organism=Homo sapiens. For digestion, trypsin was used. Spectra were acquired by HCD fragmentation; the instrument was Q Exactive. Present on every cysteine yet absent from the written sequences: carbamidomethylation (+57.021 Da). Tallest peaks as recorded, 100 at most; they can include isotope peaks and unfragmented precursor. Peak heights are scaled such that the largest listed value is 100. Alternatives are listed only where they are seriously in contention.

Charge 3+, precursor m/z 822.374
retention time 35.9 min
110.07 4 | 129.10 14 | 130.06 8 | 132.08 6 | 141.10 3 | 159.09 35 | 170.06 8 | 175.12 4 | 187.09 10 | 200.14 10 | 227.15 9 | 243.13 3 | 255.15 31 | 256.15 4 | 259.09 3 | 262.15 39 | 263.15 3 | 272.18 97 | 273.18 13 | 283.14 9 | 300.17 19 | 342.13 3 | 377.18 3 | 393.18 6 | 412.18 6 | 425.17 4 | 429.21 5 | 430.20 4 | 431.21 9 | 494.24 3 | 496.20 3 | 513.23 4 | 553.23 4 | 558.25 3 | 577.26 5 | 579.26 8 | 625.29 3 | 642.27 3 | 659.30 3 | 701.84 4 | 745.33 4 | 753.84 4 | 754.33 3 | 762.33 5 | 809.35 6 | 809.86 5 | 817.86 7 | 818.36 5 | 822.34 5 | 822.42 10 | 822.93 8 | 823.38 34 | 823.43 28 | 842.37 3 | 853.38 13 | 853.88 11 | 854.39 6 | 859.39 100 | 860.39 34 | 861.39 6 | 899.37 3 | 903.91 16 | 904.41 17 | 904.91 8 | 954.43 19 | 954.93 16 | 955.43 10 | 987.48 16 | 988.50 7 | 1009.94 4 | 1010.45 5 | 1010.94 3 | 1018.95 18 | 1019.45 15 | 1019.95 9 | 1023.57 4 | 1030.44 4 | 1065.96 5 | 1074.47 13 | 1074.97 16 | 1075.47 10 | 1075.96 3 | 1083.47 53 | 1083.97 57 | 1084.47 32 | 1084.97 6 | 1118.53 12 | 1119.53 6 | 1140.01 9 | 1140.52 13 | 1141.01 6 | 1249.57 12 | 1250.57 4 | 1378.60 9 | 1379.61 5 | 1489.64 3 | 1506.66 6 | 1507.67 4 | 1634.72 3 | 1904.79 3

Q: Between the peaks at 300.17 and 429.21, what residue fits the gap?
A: Spacing 129.04 -> glutamate (E), residue mass 129.04.

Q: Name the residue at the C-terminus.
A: R = arginine.

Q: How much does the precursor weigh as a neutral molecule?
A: 2464.100 Da; that is (m/z − 1.00728) times 3.

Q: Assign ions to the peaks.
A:
ion	m/z
y1	175.12
y2	262.15
y3	377.18
y5	577.26
y7	762.33
y8	859.39
y8(2+)	430.20
y9	987.48
y9(2+)	494.24
y10	1118.53
y11	1249.57
y11(2+)	625.29
y12	1378.60
y13	1506.66
y13(2+)	753.84
y14	1634.72
y14(2+)	817.86
y15(2+)	853.38
y16(2+)	903.91
y17(2+)	954.43
y18(2+)	1018.95
y19(2+)	1083.47
y20(2+)	1140.01
b2	300.17
b3	429.21
b4	558.25
b5	659.30
y8-NH3	842.37
y13-NH3	1489.64
y13-NH3(2+)	745.33
y14-NH3(2+)	809.35
y18-H2O(2+)	1009.94
y19-H2O(2+)	1074.47
a2	272.18
internal IE	243.13
internal EE	259.09
immonium W	159.09
y2+i	263.15
a2+i	273.18
y13(2+)+i	754.33
y14-NH3(2+)+i	809.86
y14(2+)+i	818.36
y15(2+)+i	853.88
y15(2+)+2i	854.39
y8+i	860.39
y8+2i	861.39
y16(2+)+i	904.41
y16(2+)+2i	904.91
y17(2+)+i	954.93
y17(2+)+2i	955.43
y18-H2O(2+)+i	1010.45
y18-H2O(2+)+2i	1010.94
y18(2+)+i	1019.45
y18(2+)+2i	1019.95
y19-H2O(2+)+i	1074.97
y19-H2O(2+)+2i	1075.47
y19-H2O(2+)+3i	1075.96
y19(2+)+i	1083.97
y19(2+)+2i	1084.47
y19(2+)+3i	1084.97
y10+i	1119.53
y20(2+)+i	1140.52
y20(2+)+2i	1141.01
y11+i	1250.57
y12+i	1379.61
y13+i	1507.67

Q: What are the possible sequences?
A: WIEETTAQQEMMKPGQAEDSR
Probability: 99%